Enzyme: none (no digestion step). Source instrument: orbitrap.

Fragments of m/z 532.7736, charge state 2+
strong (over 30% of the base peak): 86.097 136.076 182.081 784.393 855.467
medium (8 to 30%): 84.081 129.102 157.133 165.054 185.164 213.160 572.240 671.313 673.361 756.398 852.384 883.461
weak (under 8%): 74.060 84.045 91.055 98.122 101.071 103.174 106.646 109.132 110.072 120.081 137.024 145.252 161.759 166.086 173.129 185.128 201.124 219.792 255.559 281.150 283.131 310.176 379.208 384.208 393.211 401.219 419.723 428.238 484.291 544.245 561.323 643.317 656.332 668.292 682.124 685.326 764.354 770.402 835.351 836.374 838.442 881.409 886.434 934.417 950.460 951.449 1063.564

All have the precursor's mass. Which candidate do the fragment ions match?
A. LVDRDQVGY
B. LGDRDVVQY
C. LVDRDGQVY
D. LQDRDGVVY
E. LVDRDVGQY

Which one? C, LVDRDGQVY. Per candidate, the matched b and y ions number 6 for A, 4 for B, 9 for C, 6 for D and 6 for E.

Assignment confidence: confident, 99%
Explained peaks:
  84.045 immonium Q-NH3
  86.097 immonium L/I
  101.071 immonium Q
  136.076 immonium Y
  182.081 y1
  185.164 a2
  213.160 b2
  281.150 y2
  310.176 b3-H2O
  484.291 b4
  656.332 b6
  756.398 a7
  784.393 b7
  835.351 y7-NH3
  852.384 y7
  855.467 a8
  883.461 b8
  934.417 y8-NH3
  951.449 y8